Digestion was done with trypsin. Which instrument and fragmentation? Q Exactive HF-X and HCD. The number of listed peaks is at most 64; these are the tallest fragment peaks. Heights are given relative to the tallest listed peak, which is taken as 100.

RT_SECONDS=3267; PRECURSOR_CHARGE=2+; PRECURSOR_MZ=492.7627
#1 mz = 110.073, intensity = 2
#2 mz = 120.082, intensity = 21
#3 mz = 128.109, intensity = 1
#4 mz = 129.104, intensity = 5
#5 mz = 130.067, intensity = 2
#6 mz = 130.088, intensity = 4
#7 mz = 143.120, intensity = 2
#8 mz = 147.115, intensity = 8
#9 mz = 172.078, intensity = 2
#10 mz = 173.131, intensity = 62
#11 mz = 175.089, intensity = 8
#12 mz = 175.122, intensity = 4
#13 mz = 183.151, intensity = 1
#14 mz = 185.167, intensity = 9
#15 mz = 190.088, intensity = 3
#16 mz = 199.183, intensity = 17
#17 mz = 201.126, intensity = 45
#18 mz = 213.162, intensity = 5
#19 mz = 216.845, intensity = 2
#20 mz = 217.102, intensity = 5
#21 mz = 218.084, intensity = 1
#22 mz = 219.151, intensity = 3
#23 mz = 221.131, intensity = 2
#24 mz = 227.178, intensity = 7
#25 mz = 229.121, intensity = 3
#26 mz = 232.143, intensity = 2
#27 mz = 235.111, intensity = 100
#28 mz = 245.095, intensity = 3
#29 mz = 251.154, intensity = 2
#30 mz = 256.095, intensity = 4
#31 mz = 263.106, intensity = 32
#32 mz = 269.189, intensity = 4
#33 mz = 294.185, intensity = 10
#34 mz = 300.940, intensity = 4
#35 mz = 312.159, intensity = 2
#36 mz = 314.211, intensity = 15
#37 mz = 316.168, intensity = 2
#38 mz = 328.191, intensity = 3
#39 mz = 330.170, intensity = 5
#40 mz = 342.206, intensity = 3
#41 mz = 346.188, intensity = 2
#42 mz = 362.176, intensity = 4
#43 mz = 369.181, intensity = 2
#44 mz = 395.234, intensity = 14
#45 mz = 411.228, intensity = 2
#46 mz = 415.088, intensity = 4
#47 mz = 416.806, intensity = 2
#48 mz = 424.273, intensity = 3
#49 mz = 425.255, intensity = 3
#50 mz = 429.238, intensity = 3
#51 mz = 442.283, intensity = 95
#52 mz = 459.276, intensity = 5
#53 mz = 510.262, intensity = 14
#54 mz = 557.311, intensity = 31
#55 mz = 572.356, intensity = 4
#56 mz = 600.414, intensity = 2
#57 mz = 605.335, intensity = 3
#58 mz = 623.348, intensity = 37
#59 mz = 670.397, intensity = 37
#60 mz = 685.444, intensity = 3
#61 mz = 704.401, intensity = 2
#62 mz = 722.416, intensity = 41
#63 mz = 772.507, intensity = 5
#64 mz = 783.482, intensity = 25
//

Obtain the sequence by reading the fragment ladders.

A neutral mass of 983.511 Da follows from the precursor at m/z 492.7627 with charge 2+.

y series (read from the C-terminus; start 19.018, water plus a proton):
y1 147.115: +128.097 = K
y2 294.185: +147.070 = F
y3 395.234: +101.049 = T
y4 510.262: +115.028 = D
y5 623.348: +113.086 = L/I
y6 722.416: +99.068 = V
MH+ minus the last y ion: 262.10 = a mass that would fit D + F

Starting from a proton (1.007), the b series reads from the N-terminus:
b2 263.106: +262.099 = a mass that would fit D + F, or M + M
b3 362.176: +99.070 = V

What the steps support is [262.099 Da]VLDTFK; they leave the rest open. L is written for L/I.

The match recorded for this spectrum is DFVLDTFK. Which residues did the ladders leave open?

262.099: DF, 262.095 by calculation
The whole peptide comes to 983.496 Da, against 983.511 measured.

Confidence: confident
Peak labels: {"imm(F)": 120.082, "y1-H2O": 129.104, "y1-NH3": 130.088, "y1": 147.115, "a2": 235.111, "b2-H2O": 245.095, "b2": 263.106, "y2": 294.185, "int(LDT-H2O)": 312.159, "int(VLD)": 328.191, "int(LDT)": 330.170, "b3": 362.176, "y3": 395.234, "int(VLDT)": 429.238, "y4": 510.262, "y5-H2O": 605.335, "y5": 623.348, "y6-H2O": 704.401, "y6": 722.416}
Apparently also in the isolation window: SLIIDPLGR/2 at m/z 492.30, with y1 175.122, b2 201.126, y2 232.143, b3 314.211, y4 442.283, y5 557.311, y6 670.397, y7 783.482